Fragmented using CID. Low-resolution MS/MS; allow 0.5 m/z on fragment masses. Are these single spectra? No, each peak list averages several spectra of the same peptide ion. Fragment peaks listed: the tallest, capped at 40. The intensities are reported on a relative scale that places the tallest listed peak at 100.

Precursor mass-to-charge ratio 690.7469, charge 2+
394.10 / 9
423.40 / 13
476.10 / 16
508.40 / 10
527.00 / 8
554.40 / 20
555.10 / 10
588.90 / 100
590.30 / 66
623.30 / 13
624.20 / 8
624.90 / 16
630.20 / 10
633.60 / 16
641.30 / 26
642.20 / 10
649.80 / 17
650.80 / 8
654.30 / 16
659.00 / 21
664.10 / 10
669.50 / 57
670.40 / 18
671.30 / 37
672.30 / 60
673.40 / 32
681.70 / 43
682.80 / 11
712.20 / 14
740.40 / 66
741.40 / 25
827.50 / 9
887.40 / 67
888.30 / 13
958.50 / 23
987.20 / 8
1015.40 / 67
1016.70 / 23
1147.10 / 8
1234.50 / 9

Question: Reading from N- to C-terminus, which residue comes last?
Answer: The residue is lysine (K).

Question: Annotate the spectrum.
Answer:
m/z 1015.40: y9
m/z 887.40: y7
m/z 740.40: y6
m/z 669.50: y5
m/z 681.70: p-H2O²⁺
m/z 641.30: b6
m/z 741.40: y6 M+1
m/z 958.50: y8
m/z 554.40: y4
m/z 670.40: y5 M+1
m/z 476.10: b5-H2O
m/z 633.60: y11²⁺
m/z 712.20: b7
m/z 888.30: y7 M+1
m/z 423.40: b4
m/z 623.30: b6-H2O
m/z 642.20: b6 M+1
m/z 508.40: y9²⁺
m/z 394.10: y3
m/z 827.50: b8
m/z 1234.50: b11

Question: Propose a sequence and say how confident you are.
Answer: DSYGAM[+15.9949]ADC[+57.0215]C[+57.0215]SK
Assignment confidence: high
Runners-up: n/a

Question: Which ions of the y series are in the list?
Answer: y3, y4, y5, y6, y7, y8, y9 and y11.

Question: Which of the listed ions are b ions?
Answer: b4, b6, b7, b8 and b11.

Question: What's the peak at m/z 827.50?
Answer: m/z 827.50 is assigned as b8, that is, the first 8 residues (DSYGAMAD), charge 1+.